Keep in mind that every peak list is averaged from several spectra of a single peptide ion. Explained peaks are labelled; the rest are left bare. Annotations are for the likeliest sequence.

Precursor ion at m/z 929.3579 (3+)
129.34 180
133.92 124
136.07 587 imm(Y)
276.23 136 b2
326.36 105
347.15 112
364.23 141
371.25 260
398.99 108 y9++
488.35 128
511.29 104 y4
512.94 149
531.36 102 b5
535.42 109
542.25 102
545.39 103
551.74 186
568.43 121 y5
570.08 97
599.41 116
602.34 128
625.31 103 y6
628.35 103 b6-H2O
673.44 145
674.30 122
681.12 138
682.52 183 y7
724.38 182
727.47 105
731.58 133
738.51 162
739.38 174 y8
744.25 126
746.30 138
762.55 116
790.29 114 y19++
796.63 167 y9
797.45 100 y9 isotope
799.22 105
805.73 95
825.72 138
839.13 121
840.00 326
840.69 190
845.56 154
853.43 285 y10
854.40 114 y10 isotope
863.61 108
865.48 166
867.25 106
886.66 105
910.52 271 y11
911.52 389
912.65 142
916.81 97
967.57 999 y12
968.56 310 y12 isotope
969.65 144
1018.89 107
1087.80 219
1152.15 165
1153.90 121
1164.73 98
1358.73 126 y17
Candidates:
  DC[Carbamidomethyl]PSADGGGGYGGGGYGGGGYGGGGGGGGGC[Carbamidomethyl]FK | 0.90
Modified residues: carbamidomethylation on C2 and carbamidomethylation on C31
Elemental formula: C113H156N36O44S2
Calculated monoisotopic mass: 2785.0518 Da
Bonds covered: 13 of 32
Residues the ladder does not order: D1-C2, P3-A5, D6-G14, G15-Y16, G17-Y21, G30-K33

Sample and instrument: The biological source of the sample is Zea mays. Fragment ions were generated by HCD. Low-resolution MS/MS; allow 0.5 m/z on fragment masses.